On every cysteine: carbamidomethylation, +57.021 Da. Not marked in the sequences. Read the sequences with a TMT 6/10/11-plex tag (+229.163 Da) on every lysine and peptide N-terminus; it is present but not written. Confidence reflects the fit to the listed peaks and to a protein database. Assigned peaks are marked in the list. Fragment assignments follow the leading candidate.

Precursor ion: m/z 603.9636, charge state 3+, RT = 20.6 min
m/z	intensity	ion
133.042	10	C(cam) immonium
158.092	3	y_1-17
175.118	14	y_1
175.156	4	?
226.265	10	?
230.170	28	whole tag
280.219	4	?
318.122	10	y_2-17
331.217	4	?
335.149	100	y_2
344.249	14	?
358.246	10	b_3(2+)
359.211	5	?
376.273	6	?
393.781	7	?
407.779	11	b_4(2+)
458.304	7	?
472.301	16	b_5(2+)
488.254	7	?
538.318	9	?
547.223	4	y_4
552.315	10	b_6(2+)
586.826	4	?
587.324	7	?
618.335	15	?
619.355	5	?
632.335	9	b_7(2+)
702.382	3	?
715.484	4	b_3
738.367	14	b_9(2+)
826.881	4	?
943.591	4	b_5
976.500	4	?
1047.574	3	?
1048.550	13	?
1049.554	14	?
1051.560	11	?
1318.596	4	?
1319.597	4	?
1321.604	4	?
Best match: KGAVECCPN[+0.9840]CR
Confidence in the match: very high, 99%
Modified residues: deamidation on N9 | Chemical formula: C67[13C]8H126N20[15N]2O23S3 | Calculated monoisotopic mass: 1808.8737 Da | Precursor mass error: -2.6 ppm | Backbone bonds with an ion: 7 of 10 | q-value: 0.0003 | From protein: DnaJ homolog subfamily A member 1 (DNAJA1, P31689) | Protein's organism: Homo sapiens

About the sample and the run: This one is from Homo sapiens. The sample: strain: SaOS-2; material: osteosarcoma cells; tmt mix: MST4 overexpression and empty vector control, three replicates each. Protease used: trypsin. Instrument: Orbitrap Fusion; fragmentation: HCD.